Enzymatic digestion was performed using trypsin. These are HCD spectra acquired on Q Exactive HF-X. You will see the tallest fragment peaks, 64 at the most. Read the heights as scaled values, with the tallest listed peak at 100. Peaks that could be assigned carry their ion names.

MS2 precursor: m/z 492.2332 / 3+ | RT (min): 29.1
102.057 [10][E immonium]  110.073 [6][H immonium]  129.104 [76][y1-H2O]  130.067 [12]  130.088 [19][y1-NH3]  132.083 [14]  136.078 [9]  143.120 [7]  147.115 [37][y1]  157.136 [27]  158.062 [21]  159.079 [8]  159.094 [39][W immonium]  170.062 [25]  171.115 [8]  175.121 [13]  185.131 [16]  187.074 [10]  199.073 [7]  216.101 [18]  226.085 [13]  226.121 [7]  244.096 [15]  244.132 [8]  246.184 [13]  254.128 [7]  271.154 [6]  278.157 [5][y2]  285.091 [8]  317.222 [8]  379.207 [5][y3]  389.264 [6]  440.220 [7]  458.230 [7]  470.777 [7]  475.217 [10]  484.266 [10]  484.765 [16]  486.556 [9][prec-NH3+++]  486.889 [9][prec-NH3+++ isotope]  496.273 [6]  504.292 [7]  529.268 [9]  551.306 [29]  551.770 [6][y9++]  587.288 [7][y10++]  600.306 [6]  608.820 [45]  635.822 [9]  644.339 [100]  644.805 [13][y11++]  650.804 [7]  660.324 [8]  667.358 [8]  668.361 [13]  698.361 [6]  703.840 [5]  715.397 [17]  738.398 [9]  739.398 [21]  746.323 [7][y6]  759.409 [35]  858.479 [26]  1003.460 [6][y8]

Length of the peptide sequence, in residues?
Its length is 12 residues.

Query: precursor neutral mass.
1473.678 Da, which is the difference m/z − 1.00728 multiplied by 3.

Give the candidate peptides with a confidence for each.
WDAVEKDDHTMK [firm]

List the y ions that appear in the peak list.
y1, y2, y3, y6, y8, y9, y10 and y11.

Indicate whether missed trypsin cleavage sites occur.
1 altogether: after K6.

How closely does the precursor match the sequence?
Compared with the calculated m/z (492.2259), the error amounts to +14.9 ppm.